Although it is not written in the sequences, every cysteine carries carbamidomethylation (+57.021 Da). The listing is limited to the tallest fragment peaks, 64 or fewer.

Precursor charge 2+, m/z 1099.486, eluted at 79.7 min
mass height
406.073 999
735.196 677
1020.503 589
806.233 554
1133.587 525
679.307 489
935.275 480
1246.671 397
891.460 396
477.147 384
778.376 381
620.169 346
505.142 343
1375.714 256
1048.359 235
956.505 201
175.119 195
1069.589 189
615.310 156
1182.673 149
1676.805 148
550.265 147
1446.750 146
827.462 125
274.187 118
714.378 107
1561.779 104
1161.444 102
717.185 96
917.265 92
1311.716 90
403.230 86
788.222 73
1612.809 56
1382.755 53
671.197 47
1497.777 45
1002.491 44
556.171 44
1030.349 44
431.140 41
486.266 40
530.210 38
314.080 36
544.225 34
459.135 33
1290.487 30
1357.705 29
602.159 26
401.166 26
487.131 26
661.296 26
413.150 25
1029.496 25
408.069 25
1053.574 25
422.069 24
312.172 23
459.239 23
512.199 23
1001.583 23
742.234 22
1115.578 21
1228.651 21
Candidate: CDM(ox)VDDAELLELVEM(ox)EVR
Chance of being right: 0.99
Elemental formula: C89H148N22O36S3
Explained intensity: 52%
Cleavages seen: 14 of 17
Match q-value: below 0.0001
Source protein: Elongation factor Tu (tuf1, Q0K5Z9)
Protein positions: 138-155
Order not fixed by the main ion series: C1-V4
Peak annotations: 175.119 [y1]; 274.187 [y2]; 403.230 [y3]; 550.265 [y4]; 679.307 [y5]; 778.376 [y6]; 891.460 [y7]; 1020.503 [y8]; 1133.587 [y9]; 1246.671 [y10]; 1375.714 [y11]; 1446.750 [y12]; 1561.779 [y13]; 1676.805 [y14]; 486.266 [y4-CH4SO]; 615.310 [y5-CH4SO]; 661.296 [y5-H2O]; 714.378 [y6-CH4SO]; 827.462 [y7-CH4SO]; 956.505 [y8-CH4SO]; 1002.491 [y8-H2O]; 1069.589 [y9-CH4SO]; 1115.578 [y9-H2O]; 1182.673 [y10-CH4SO]; 1228.651 [y10-H2O]; 1311.716 [y11-CH4SO]; 1357.705 [y11-H2O]; 1382.755 [y12-CH4SO]; 1497.777 [y13-CH4SO]; 1612.809 [y14-CH4SO]; 401.166 [internal VDDA]; 431.140 [internal DDAE]

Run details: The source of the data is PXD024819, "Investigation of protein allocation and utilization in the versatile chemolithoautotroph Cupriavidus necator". The sample was obtained from Cupriavidus necator H16. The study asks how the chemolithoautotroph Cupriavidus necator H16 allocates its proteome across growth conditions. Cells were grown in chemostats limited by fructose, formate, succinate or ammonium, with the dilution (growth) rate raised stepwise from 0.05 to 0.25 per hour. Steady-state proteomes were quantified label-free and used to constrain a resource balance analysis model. Sample conditions: strain: H16 (DSM 428); genome: GCA_000009285.2; material: whole cells; setting: chemostat steady state; medium: minimal medium, ammonium limitation (fructose carbon source); dilution rate: 0.20 per hour. Peptides were generated by digestion with trypsin. Spectra from Q Exactive HF, fragmentation method HCD.